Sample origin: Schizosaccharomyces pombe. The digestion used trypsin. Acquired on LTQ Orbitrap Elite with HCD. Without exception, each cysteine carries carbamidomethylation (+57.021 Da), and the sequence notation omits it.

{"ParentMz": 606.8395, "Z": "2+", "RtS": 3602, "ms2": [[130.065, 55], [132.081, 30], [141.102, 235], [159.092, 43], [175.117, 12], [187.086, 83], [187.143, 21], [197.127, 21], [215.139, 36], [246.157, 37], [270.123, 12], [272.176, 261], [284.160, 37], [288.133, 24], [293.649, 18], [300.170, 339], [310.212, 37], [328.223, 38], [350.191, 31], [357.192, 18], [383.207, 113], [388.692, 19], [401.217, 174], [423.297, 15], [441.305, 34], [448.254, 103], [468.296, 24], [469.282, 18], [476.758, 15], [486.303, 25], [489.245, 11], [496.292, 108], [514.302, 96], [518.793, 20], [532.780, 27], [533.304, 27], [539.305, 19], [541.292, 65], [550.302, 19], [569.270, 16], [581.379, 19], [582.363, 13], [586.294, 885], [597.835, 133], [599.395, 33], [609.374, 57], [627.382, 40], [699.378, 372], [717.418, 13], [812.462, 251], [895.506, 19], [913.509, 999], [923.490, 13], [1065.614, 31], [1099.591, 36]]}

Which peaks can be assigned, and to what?
| m/z | ion |
|---|---|
| 175.117 | y(1) |
| 246.157 | y(2) |
| 489.245 | y(4) |
| 586.294 | y(5) |
| 293.649 | y(5)++ |
| 699.378 | y(6) |
| 350.191 | y(6)++ |
| 812.462 | y(7) |
| 913.509 | y(8) |
| 1099.591 | y(9) |
| 550.302 | y(9)++ |
| 300.170 | b(2) |
| 401.217 | b(3) |
| 514.302 | b(4) |
| 627.382 | b(5) |
| 357.192 | y(3)-H2O |
| 569.270 | y(5)-NH3 |
| 895.506 | y(8)-H2O |
| 448.254 | y(8)-H2O++ |
| 541.292 | y(9)-H2O++ |
| 383.207 | b(3)-H2O |
| 496.292 | b(4)-H2O |
| 609.374 | b(5)-H2O |
| 272.176 | a(2) |
| 486.303 | a(4) |
| 599.395 | a(5) |
| 597.835 | p-H2O++ |
| 187.143 | internal TL-CO |
| 197.127 | internal TL-H2O |
| 215.139 | internal TL |
| 270.123 | internal WT-H2O |
| 288.133 | internal WT |
| 310.212 | internal TLL-H2O |
| 328.223 | internal TLL |
| 159.092 | imm W |

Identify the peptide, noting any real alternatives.
LWTLLPNEAR
How sure: 99%

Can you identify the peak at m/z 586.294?
m/z 586.294 corresponds to y(5), i.e. the last 5 residues (PNEAR), charge 1+.